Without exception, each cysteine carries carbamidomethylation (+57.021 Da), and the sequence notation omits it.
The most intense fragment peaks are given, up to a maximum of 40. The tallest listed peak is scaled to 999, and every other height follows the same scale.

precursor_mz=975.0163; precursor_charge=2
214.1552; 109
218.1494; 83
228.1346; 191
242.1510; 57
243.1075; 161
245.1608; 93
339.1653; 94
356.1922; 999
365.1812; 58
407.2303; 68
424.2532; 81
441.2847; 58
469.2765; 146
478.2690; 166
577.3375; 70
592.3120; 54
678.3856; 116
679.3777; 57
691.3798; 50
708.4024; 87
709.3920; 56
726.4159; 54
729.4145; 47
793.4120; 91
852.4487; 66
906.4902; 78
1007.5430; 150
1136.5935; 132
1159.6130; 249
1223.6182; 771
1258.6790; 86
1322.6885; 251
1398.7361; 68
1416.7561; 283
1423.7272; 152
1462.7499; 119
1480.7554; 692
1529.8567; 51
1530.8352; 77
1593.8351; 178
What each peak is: y2 +AK at 218.1494, y4 +M(ox)L at 478.2690, y5 +V at 577.3375, y6 +T at 678.3856, y7 +D at 793.4120, y8 +L at 906.4902, y9 +T at 1007.5430, y10 +E at 1136.5935, y11 +S at 1223.6182, y12 +V at 1322.6885, y13 +T at 1423.7272, y14 +G at 1480.7554, y15 +I at 1593.8351, b2 +LN at 228.1346, b3 +Q at 356.1922, b4 +I at 469.2765, b7 +GTV at 726.4159, y7-CH4SO at 729.4145, y11-CH4SO at 1159.6130, y14-CH4SO at 1416.7561, y14-H2O at 1462.7499, y16-H2O^2 at 852.4487, b3-NH3 at 339.1653, b7-H2O at 708.4024, b7-NH3 at 709.3920, a4 at 441.2847, int. QI-CO at 214.1552, int. QI at 242.1510, int. NQ at 243.1075
Possible identities:
#1 LNQIGTVSETLDTVM(ox)LAK - very strong
PTMs: oxidation on M15
Chemical formula: C83H145N21O30S
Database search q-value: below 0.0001
Taxon: Aquifex aeolicus
Measured neutral mass: 1948.018 Da
Residues the ladder does not order: L1-N2, M15-L16, A17-K18

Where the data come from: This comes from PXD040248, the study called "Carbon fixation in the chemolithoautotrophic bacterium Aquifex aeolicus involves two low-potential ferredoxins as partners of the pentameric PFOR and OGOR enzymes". This one is from Aquifex aeolicus. Sample details: strain: VF5; material: cells; medium: SME mineral medium with H2/CO2 and thiosulfate; time: late exponential phase; extract: soluble fraction. Enzyme used for proteolysis: trypsin. For these measurements the instrument was Q Exactive and fragmentation was done by HCD.